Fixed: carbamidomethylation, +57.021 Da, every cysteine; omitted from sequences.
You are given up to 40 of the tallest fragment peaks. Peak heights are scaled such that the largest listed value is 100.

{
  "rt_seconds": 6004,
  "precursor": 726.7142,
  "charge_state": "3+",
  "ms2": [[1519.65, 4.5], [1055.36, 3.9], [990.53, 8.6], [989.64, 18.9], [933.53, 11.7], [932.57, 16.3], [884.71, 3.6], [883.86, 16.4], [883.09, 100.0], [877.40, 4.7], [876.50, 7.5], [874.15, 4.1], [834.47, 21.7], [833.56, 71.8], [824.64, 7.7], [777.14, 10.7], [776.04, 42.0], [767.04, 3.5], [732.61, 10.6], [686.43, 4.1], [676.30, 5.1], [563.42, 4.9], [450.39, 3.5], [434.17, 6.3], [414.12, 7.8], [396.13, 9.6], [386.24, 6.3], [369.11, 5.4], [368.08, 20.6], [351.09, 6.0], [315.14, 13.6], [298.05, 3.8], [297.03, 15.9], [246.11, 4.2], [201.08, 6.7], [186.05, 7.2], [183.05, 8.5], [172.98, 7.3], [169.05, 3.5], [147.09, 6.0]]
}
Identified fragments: [(147.09, "y1+ +K"), (246.11, "y2+ +V"), (434.17, "y4+ +GM"), (563.42, "y5+ +E"), (676.30, "y6+ +L"), (876.50, "y8+ +SI"), (732.61, "y14++"), (776.04, "y15++ +S"), (833.56, "y16++ +D"), (883.09, "y17++ +V"), (932.57, "y18++ +V"), (201.08, "b2+ +EA"), (315.14, "b3+ +N"), (414.12, "b4+ +V"), (767.04, "y15-H2O++"), (824.64, "y16-H2O++"), (874.15, "y17-H2O++"), (183.05, "b2-H2O+"), (297.03, "b3-H2O+"), (396.13, "b4-H2O+"), (686.43, "b14-H2O++"), (989.64, "y9+ or y19++"), (877.40, "y8+ 13C")]
Leading candidate: EANVVDSGGRGFLSILEGMVK
Posterior probability: 0.99
Modified residues: none
Calculated monoisotopic mass: 2177.1151 Da
Precursor error: +2.6 ppm
Intensity explained: 72%
Bonds covered: 12 of 20
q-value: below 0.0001
Protein match: DAK2 domain fusion protein YloV (HMPREF0389_00868, D6GQ93)
Residues: 178-198
Observed mass: 2177.121 Da

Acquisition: The sample originates from Filifactor alocis. Experimental condition: material: cells; medium: fastidious anaerobe agar; time: 3 days; extract: tryptic digest (PreOmics iST). The sample was digested using trypsin. Acquisition details: instrument Orbitrap Fusion, fragmentation HCD. Fragments were measured at unit resolution, so match them within 0.5 m/z.